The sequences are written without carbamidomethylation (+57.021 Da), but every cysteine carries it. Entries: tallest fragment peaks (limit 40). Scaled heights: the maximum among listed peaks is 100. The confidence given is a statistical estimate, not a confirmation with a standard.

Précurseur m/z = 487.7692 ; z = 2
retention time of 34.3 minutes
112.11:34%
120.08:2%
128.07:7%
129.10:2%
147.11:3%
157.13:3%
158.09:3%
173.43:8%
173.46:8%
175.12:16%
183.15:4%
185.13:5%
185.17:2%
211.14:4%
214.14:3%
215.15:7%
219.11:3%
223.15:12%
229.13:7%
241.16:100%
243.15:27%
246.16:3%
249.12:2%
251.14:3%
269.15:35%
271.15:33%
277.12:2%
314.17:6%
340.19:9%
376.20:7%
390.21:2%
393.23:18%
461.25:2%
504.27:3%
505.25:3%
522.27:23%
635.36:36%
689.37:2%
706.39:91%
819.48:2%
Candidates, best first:
  [Delta:H(2)C(2)]-ELALEFAR (confidence 0.90)
Modified residues: an acetaldehyde adduct on the N-terminus | Calculated monoisotopic mass: 973.5233 Da | Error: +0.6 ppm | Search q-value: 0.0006
Peak identities:
112.11:34% "none"
120.08:2% "immonium F"
128.07:7% "a1"
129.10:2% "none"
147.11:3% "none"
157.13:3% "int LA-CO"
158.09:3% "y1-NH3"
173.43:8% "none"
173.46:8% "none"
175.12:16% "y1"
183.15:4% "none"
185.13:5% "int LA"
185.17:2% "none"
211.14:4% "none"
214.14:3% "none"
215.15:7% "none"
219.11:3% "int FA"
223.15:12% "none"
229.13:7% "y2-NH3"
241.16:100% "a2"
243.15:27% "none"
246.16:3% "y2"
249.12:2% "int EF-CO"
251.14:3% "b2-H2O"
269.15:35% "b2"
271.15:33% "none"
277.12:2% "int EF"
314.17:6% "int ALE"
340.19:9% "b3"
376.20:7% "y3-NH3"
390.21:2% "int LEF"
393.23:18% "y3"
461.25:2% "none"
504.27:3% "none"
505.25:3% "none"
522.27:23% "y4"
635.36:36% "y5"
689.37:2% "y6-NH3"
706.39:91% "y6"
819.48:2% "y7"

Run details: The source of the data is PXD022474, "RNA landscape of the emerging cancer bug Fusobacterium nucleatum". Taxonomy: Fusobacterium nucleatum subsp. nucleatum ATCC 23726. Recorded for this sample: strain: ATCC 23726. The peptides come from proteins digested with trypsin. The mass spectrometer used was Orbitrap Fusion, with HCD as the fragmentation method.